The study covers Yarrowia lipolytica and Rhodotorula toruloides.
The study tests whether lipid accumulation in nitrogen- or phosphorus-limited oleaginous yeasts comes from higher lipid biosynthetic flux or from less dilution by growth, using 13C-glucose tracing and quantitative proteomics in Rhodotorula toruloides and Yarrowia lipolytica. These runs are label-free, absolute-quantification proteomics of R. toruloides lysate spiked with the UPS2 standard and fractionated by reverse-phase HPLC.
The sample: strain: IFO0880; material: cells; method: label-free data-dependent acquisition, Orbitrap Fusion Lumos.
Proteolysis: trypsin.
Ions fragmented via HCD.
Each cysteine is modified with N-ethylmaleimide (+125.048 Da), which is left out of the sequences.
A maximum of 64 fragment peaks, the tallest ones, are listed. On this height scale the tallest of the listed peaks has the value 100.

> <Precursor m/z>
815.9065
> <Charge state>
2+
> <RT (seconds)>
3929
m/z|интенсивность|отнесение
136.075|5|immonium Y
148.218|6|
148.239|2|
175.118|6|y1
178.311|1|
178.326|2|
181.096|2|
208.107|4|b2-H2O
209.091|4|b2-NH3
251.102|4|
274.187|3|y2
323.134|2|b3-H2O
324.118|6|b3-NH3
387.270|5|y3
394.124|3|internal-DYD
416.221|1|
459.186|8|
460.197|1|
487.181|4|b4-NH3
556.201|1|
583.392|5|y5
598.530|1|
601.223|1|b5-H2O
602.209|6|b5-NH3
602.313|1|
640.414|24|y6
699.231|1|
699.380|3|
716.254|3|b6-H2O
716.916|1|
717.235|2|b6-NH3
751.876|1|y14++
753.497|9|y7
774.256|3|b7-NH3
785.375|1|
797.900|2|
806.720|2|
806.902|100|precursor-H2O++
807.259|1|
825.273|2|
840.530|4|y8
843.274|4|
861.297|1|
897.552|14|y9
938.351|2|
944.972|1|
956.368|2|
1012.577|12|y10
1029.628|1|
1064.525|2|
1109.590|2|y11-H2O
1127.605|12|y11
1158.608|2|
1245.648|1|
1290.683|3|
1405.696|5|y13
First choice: QPDYDDGSIGPVLVR [firm]
Modified residues: none
Monoisotopic mass: 1629.7999 Da
Precursor mass error: -0.9 ppm
Bonds covered: 12 of 14
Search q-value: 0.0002
Measured neutral mass: 1629.798 Da
Order not fixed by the main ion series: D3-Y4, P11-V12